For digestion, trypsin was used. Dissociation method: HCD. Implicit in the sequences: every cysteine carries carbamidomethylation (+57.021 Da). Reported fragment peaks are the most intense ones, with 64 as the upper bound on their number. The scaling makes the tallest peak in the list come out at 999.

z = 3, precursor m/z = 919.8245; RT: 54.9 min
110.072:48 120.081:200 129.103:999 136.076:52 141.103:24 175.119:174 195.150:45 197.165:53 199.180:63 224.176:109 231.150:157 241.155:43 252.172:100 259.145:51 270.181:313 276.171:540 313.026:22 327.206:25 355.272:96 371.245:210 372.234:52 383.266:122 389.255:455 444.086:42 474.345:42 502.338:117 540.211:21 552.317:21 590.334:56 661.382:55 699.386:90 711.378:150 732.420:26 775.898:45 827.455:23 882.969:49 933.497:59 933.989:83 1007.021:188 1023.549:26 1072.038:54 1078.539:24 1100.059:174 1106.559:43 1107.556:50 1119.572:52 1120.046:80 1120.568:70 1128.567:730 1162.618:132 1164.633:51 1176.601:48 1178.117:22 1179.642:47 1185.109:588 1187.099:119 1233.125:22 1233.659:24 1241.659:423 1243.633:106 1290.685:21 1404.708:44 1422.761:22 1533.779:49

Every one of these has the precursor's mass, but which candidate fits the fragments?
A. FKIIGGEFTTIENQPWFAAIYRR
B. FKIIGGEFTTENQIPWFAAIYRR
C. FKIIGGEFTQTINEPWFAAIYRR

Pick A, FKIIGGEFTTIENQPWFAAIYRR. Matched b and y ions stand at 15 for A, 13 for B and 13 for C.

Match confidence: near certain, 99%
Annotation: [(120.081, "imm F"), (136.076, "imm Y"), (175.119, "y1"), (259.145, "b2-NH3"), (276.171, "b2"), (355.272, "internal KII"), (371.245, "b3-H2O"), (372.234, "b3-NH3"), (389.255, "b3"), (474.345, "a4"), (502.338, "b4"), (590.334, "y9 2+"), (661.382, "y5-NH3"), (711.378, "y11 2+"), (732.420, "y6-NH3"), (775.898, "y12 2+"), (882.969, "y14 2+"), (933.497, "y15 2+"), (1007.021, "y16 2+"), (1100.059, "y18 2+"), (1119.572, "y19-H2O 2+"), (1120.046, "y19-NH3 2+"), (1128.567, "y19 2+"), (1162.618, "y9-NH3"), (1176.601, "y20-NH3 2+"), (1179.642, "y9"), (1185.109, "y20 2+"), (1233.125, "y21-NH3 2+"), (1241.659, "y21 2+"), (1290.685, "y10-NH3"), (1404.708, "y11-NH3"), (1533.779, "y12-NH3")]